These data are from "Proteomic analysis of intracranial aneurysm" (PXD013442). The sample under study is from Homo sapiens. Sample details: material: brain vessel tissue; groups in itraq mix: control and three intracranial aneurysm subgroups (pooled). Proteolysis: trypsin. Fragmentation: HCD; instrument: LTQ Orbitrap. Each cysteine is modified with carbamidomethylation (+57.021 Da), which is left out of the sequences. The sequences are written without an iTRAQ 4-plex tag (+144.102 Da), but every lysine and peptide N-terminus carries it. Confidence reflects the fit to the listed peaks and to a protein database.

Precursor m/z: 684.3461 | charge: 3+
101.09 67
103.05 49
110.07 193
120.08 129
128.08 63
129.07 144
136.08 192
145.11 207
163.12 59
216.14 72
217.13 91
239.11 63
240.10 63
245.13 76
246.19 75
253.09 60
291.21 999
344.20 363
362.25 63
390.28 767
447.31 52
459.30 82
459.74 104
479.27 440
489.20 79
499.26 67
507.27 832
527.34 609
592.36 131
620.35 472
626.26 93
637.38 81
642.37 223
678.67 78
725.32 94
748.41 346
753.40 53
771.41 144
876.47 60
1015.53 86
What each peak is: 291.21 -> y(1) | 390.28 -> y(2) | 527.34 -> y(3) | 642.37 -> y(4) | 771.41 -> y(5) | 459.74 -> y(6)(2+) | 1015.53 -> y(7) | 216.14 -> b(1) | 344.20 -> b(2) | 507.27 -> b(3) | 620.35 -> b(4) | 748.41 -> b(5) | 876.47 -> b(6) | 753.40 -> y(5)-H2O | 499.26 -> y(7)-H2O(2+) | 479.27 -> a(3) | 592.36 -> a(4) | 678.67 -> precursor-NH3(3+) | 217.13 -> int PF-CO | 245.13 -> int PF | 253.09 -> int DH | 489.20 -> int PFED | 626.26 -> int PFEDH | 725.32 -> int PFEDHV | 110.07 -> imm(H) | 120.08 -> imm(F) | 136.08 -> imm(Y) | 145.11 -> whole tag
Match: AQYLQQCPFEDHVK (confidence 99%)
Modifications: only the fixed ones | Elemental formula: C86[13C]6H139N23[15N]2O26S | Explained intensity: 89% | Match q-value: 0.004 | From protein: Albumin (ALB, P02768) | Species: Homo sapiens | Observed mass: 2050.016 Da | Termini: one end was not made by the enzyme | Residues the ladder does not order: none